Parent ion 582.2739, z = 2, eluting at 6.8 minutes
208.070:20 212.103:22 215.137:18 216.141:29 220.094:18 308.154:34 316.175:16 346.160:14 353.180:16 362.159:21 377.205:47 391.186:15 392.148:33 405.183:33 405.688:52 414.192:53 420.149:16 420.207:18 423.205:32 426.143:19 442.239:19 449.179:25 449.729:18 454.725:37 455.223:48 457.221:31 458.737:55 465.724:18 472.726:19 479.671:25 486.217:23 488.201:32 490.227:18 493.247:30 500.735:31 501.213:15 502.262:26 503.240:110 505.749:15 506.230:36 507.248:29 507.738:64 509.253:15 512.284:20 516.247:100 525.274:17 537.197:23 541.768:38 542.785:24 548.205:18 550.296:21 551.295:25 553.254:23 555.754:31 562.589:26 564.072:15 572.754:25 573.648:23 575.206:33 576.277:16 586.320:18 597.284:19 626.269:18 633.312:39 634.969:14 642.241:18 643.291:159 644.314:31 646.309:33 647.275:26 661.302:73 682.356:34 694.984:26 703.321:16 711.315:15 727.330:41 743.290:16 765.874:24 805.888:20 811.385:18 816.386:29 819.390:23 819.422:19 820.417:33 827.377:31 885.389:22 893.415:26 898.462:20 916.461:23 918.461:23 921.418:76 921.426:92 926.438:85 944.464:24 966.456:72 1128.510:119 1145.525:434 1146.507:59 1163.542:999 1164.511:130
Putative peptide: EIGHSHPSVSN
Estimated confidence: 0.99
Modifications: none
Calculated mass: 1162.5367 Da
Mass error: -3.0 ppm
Share of listed intensity explained: 42%
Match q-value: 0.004
Organism: Akkermansia muciniphila
Measured neutral mass: 1162.533 Da
Termini: one end was not made by the enzyme
Peak assignments:
a(2)	215.137
y(2)	220.094
b(8)-H2O++	414.192
b(8)++	423.205
b(9)++	472.726
y(5)-NH3	486.217
y(5)	503.240
b(5)-H2O	506.230
b(10)-H2O++	507.248
b(10)++	516.247
a(6)	633.312
b(6)-H2O	643.291
b(6)	661.302
y(7)	727.330
b(8)-H2O	827.377
a(9)	916.461
y(9)	921.418
b(9)-H2O	926.438
b(9)	944.464
p	1163.542

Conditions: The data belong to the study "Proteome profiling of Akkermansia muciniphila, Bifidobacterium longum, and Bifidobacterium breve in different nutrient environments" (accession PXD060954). Source species: Akkermansia muciniphila ATCC BAA-835. Recorded for this sample: strain: ATCC BAA-835; treatment: monoculture; medium: BHI base medium; material: cell pellet; time: 24 h. The protease here was trypsin. The mass spectrometer was timsTOF Pro.